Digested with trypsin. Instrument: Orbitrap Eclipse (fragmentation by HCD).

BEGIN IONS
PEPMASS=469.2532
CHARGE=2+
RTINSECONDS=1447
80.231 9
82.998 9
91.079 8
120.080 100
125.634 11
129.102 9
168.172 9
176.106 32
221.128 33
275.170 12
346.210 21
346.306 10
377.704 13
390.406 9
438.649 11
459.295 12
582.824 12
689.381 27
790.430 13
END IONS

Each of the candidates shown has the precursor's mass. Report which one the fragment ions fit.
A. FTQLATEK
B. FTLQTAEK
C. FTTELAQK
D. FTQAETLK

Answer: C
How many b and y ions match? 2 for A, 2 for B, 5 for C and 2 for D.

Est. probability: 99%
Marked peaks: 120.080 imm. F, 129.102 y1-H2O+, 221.128 a2+, 275.170 y2+, 346.210 y3+, 459.295 y4+, 689.381 y6+, 790.430 y7+